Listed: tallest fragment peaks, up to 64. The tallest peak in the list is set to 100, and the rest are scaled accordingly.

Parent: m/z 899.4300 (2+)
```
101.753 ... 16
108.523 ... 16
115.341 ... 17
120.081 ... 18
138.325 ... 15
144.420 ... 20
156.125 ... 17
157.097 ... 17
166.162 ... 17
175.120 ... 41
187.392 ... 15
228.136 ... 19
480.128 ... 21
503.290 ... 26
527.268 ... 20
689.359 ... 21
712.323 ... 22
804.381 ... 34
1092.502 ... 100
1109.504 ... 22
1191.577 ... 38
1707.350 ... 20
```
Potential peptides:
1. VGAFTMVC[Carbamidomethyl]KDADEAKR [fairly high]
Modifications: carbamidomethylation on C8 | Theoretical neutral mass: 1796.8549 Da | Precursor mass error: -5.3 ppm | Matched intensity: 65% | Bond coverage: 9 of 15 | Protein: Aspartate aminotransferase, mitochondrial (GOT2, P00505) | Protein's organism: Homo sapiens
Assignments: 175.120 = y1; 503.290 = y4; 689.359 = y6; 804.381 = y7; 1092.502 = y9; 1191.577 = y10; 712.323 = y12++; 157.097 = b2; 228.136 = b3; 1109.504 = b10; 120.081 = imm(F)

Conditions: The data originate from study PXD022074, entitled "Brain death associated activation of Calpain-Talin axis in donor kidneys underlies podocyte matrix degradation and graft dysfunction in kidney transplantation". The sample was obtained from Homo sapiens. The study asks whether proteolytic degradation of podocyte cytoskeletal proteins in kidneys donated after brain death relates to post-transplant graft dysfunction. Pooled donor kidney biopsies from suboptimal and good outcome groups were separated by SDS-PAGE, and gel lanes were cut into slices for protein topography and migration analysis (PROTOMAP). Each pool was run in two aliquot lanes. Experimental condition: run type: fraction series; material: kidney cortex biopsy, pooled; fraction: gel slice 15. Protein cleavage by trypsin. Measurements were performed with Q Exactive HF as the instrument.